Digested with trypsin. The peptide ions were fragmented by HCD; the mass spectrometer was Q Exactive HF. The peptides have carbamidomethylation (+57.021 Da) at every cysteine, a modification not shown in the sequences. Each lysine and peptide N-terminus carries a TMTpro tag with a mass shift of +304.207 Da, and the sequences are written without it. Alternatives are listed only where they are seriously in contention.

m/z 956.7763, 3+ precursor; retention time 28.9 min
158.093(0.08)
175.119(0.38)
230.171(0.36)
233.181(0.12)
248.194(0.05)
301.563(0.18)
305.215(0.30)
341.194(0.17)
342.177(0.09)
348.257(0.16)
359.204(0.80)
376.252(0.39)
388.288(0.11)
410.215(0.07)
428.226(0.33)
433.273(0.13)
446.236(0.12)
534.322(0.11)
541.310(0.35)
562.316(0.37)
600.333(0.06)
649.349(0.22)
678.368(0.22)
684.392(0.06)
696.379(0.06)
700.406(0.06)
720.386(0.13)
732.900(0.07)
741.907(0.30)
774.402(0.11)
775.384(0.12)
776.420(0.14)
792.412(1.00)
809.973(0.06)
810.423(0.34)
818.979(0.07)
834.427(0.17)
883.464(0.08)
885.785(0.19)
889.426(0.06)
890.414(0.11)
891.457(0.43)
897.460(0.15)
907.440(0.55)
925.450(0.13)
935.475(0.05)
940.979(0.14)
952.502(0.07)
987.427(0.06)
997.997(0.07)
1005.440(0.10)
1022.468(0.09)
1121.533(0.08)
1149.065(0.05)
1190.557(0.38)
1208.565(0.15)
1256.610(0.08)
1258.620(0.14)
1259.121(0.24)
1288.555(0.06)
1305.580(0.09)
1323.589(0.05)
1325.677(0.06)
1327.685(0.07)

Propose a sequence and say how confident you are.
AGESANTKDS(ph)VDDNHLS(ph)PSR (90%); alternatively AGESANT(ph)KDSVDDNHLS(ph)PSR (5%)

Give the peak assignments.
y1 (175.119), y3 (359.204), b1 (376.252), b2 (433.273), b3 (562.316), b4 (649.349), b5 (720.386), b6 (834.427), b7 (935.475), b8(2+) (684.392), b9(2+) (741.907), y1-17 (158.093), y3-18 (341.194), y3-17 (342.177), y4-98 (428.226), y5-98 (541.310), y6-98 (678.368), y7-98 (792.412), y8-98 (907.440), y9-98 (1022.468), y10-98 (1121.533), b9-18(2+) (732.900), b10-98(2+) (776.420), b12-98(2+) (883.464), b13-98(2+) (940.979), b14-98(2+) (997.997), a1 (348.257), a3 (534.322), tag ion (305.215)

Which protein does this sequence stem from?
Potassium voltage-gated channel subfamily B member 2 (Kcnb2, A6H8H5), residues 472 to 491.

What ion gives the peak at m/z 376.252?
At m/z 376.252: b1, corresponding to the first residue (A), charge 1+.

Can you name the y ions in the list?
y1 and y3.